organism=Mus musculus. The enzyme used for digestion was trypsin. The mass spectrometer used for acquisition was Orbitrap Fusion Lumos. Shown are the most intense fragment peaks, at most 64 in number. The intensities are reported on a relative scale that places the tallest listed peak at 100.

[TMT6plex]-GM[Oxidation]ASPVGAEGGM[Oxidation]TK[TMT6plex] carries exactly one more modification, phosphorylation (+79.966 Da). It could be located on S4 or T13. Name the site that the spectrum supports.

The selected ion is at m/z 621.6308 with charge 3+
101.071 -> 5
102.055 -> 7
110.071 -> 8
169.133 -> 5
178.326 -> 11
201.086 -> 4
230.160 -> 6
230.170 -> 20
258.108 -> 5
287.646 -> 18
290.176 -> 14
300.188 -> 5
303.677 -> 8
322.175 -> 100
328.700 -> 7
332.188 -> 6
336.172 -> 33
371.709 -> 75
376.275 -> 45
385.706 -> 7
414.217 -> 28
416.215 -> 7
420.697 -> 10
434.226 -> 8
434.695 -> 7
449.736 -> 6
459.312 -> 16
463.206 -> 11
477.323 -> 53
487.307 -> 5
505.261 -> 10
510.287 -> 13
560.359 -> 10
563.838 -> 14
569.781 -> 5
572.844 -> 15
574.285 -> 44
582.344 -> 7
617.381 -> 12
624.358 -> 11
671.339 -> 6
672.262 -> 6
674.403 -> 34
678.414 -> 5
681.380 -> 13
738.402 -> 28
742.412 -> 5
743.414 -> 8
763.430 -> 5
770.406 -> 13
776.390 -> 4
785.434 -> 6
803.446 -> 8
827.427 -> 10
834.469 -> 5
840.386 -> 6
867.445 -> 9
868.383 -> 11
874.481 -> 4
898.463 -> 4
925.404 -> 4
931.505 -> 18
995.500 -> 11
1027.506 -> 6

Placement on S4 fits y2 at 477.323, y4 at 681.380 and y5 at 738.402; placement on T13 does not. The modification resides on S4; written in full, [TMT6plex]-GM[Oxidation]AS[Phospho]PVGAEGGM[Oxidation]TK[TMT6plex].

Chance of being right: 99%
Assigned peaks: y1 376.275, y2 477.323, y3 624.358, y4 681.380, y5 738.402, y6 867.445, y8 995.500, b2 434.226, b3 505.261, b4 672.262, b6 868.383, b7 925.404, y2-H2O 459.312, y2-H2O 2+ 230.160, y3-CH4SO 560.359, y3-H2O 2+ 303.677, y4-CH4SO 617.381, y4-H2O 2+ 332.188, y5-CH4SO 674.403, y6-CH4SO 803.446, y7-CH4SO 874.481, y8-CH4SO 931.505, b2-H2O 416.215, b4-H3PO4 574.285, b5-H3PO4 671.339, b6-H3PO4 770.406, b7-H3PO4 827.427, b8-H3PO4 898.463, b9-H3PO4 1027.506, a6 840.386, internal GAE 258.108, immonium E 102.055, intact tag 230.170